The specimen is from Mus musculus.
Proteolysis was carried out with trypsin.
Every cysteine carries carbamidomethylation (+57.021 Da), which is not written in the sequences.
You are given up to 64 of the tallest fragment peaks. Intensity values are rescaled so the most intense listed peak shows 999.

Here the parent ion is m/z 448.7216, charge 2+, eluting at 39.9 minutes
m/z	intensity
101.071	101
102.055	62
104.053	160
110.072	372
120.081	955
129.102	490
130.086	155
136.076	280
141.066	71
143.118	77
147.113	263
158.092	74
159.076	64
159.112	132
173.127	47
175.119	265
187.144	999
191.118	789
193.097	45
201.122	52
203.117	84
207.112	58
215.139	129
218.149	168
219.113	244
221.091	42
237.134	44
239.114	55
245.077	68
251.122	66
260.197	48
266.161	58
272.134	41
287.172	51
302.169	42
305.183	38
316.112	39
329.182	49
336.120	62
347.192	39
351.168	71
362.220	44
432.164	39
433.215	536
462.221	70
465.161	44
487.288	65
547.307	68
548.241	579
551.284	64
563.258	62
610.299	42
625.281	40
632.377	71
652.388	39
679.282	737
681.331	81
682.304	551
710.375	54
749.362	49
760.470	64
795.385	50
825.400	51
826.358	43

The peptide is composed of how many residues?
Length: 8 residues.

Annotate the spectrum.
147.113 -> y1 +K, 218.149 -> y2 +A, 347.192 -> y3 +E, 462.221 -> y4 +D, 625.281 -> y5 +Y, 682.304 -> y6 +G, 795.385 -> y7 +L, 215.139 -> b2 +TL, 129.102 -> y1-H2O, 130.086 -> y1-NH3, 201.122 -> y2-NH3, 329.182 -> y3-H2O, 187.144 -> a2, 316.112 -> internal DEA, 336.120 -> internal GYD, 465.161 -> internal GYDE, 102.055 -> imm(E), 136.076 -> imm(Y)

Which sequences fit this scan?
TLGYDEAK
Posterior probability: 99%

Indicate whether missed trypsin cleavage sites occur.
No, none.

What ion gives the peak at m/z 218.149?
The peak at m/z 218.149 comes from y2, that is, the last 2 residues (AK), charge 1+.